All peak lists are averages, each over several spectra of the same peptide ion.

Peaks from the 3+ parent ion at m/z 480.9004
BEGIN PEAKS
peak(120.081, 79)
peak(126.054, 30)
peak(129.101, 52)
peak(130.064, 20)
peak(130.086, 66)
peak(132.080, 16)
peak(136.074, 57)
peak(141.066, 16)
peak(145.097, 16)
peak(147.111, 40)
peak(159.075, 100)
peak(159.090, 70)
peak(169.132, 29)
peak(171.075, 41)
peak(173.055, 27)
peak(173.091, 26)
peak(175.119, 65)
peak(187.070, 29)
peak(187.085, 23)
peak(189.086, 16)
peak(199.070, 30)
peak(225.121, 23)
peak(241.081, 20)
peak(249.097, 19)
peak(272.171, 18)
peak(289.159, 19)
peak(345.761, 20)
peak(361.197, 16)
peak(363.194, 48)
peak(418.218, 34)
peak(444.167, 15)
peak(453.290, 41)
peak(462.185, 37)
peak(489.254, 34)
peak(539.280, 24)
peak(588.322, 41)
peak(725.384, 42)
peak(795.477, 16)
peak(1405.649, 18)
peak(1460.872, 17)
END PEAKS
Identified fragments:
W immonium 159.090
y1 175.119
a2 189.086
b2-H2O 199.070
y2 361.197
y5 2+ 363.194
y3 489.254
y8-H2O 2+ 539.280
y4 588.322
y5 725.384
Likeliest peptide: ESEELQHVQWR
Probability: 0.99
Elemental formula: C62H93N19O21; Monoisotopic mass: 1439.6793 Da; Explained intensity: 29%; Bond coverage: 5 of 10; Source protein: NTPase KAP family P-loop domain-containing protein 1 (NKPD1, Q17RQ9); Protein positions: 9-19; Taxon: Homo sapiens; Residues the ladder does not order: E1-Q6

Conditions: Source organism: Homo sapiens. Fragmentation technique: HCD.